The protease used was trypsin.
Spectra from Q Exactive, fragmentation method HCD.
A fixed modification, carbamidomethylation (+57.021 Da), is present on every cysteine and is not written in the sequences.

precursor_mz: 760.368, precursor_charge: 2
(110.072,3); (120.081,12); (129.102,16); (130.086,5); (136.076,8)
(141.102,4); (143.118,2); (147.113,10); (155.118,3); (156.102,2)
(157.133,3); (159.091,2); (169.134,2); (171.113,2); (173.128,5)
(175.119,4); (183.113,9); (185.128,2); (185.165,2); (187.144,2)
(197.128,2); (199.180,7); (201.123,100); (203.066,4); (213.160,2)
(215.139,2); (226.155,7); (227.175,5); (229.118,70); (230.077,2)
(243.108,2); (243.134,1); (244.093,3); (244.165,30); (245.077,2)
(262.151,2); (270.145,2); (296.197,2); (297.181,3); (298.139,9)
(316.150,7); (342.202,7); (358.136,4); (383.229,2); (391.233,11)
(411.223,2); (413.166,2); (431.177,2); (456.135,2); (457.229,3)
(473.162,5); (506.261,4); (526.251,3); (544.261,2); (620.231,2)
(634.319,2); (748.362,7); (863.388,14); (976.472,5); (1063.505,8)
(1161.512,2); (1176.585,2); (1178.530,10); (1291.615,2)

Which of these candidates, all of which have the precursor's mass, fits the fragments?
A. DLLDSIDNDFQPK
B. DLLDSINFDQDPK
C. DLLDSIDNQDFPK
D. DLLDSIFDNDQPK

DLLDSIDNQDFPK, labeled C. Looking at matched b and y ions, we get 13 for A, 11 for B, 15 for C and 11 for D.

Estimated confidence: confident, 99%
Fragment matches: 201.12 a2, 229.12 b2, 244.17 y2, 129.10 y1-18, 863.39 y7, 120.08 F immonium, 391.23 y3, 147.11 y1, 1178.53 y10, 298.14 int. LDS-18, 1063.51 y9, 748.36 y6, 316.15 int. LDS, 199.18 int. LL-28, 342.20 b3, 226.16 y2-18, 473.16 int. DNQD, 976.47 y8, 227.18 int. LL, 130.09 y1-17, 506.26 y4, 358.14 int. DNQ, 203.07 int. DS, 526.25 b5-18, 244.09 int. QD, 457.23 b4, 544.26 b5, 243.11 int. NQ, 431.18 int. DSID, 634.32 y5, 1161.51 y10-17, 1291.62 y11, 230.08 int. DN